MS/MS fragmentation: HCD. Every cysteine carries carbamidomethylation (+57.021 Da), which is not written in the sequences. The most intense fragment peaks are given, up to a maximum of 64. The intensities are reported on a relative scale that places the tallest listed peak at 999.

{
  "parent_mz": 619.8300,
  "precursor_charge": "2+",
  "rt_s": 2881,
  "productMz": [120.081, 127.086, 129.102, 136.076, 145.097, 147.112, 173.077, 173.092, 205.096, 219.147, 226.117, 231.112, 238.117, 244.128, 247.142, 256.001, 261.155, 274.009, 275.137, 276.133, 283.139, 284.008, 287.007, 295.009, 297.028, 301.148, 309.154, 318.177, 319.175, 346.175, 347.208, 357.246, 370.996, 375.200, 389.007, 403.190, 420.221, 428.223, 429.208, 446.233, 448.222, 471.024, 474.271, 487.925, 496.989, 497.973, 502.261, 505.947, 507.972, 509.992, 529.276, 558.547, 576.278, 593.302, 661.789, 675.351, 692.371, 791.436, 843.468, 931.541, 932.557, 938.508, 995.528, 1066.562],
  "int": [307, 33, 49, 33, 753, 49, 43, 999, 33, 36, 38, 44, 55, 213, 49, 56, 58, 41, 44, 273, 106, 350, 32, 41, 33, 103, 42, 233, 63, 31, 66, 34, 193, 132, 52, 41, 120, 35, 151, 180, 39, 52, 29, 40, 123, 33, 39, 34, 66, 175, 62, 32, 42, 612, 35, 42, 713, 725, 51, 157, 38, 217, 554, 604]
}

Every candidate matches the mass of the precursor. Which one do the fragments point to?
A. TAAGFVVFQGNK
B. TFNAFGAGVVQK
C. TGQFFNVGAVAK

Choose A, TAAGFVVFQGNK. In terms of matched b and y ions, the counts are 14 for A, 1 for B and 1 for C.

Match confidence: confident
Assigned peaks: 173.092 is b2 | 145.097 is a2 | 791.436 is y7 | 692.371 is y6 | 593.302 is y5 | 1066.562 is y10 | 995.528 is y9 | 120.081 is imm F | 276.133 is internal FQ | 318.177 is y3 | 938.508 is y8 | 244.128 is b3 | 446.233 is y4 | 429.208 is y4-17 | 375.200 is internal VFQ | 420.221 is a5 | 283.139 is b4-18 | 301.148 is b4 | 529.276 is b6-18 | 261.155 is y2 | 147.112 is y1 | 129.102 is y1-18 | 247.142 is internal FV | 675.351 is y6-17 | 576.278 is y5-17 | 448.222 is b5 | 226.117 is b3-18 | 219.147 is internal FV-28 | 428.223 is y4-18 | 205.096 is internal GF | 474.271 is internal VVFQ